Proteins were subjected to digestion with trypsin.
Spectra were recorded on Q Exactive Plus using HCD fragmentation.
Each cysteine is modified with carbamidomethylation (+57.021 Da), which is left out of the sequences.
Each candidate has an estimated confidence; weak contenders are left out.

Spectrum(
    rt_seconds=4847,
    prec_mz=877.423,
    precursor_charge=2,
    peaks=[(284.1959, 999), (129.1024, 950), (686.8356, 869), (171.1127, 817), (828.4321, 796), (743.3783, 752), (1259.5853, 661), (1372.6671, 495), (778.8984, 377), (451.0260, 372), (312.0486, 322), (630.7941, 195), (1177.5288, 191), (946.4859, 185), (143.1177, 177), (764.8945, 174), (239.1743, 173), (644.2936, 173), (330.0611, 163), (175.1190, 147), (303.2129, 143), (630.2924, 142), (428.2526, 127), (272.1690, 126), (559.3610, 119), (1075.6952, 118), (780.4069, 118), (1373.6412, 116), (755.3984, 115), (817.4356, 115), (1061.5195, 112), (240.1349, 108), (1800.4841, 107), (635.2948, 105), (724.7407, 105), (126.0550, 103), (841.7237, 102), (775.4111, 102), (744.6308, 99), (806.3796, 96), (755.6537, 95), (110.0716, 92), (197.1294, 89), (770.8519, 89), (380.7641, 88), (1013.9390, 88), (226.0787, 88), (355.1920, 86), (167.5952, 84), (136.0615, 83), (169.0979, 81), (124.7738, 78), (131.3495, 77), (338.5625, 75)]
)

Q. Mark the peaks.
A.
303.2129 y(2) +RK
559.3610 y(4) +QK
946.4859 y(7) +EEE
1061.5195 y(8) +D
171.1127 b(2) +VA
284.1959 b(3) +I
129.1024 y(1)-18
1259.5853 y(10)-98
630.2924 y(10)-98(2+)
1372.6671 y(11)-98
686.8356 y(11)-98(2+)
743.3783 y(12)-98(2+)
778.8984 y(13)-98(2+)
143.1177 a(2)
828.4321 parent-98(2+)
630.7941 y(10)-98(2+) iso1

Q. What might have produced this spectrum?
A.
- VAILT(ph)DDEEEQKRK (almost certain, 99%)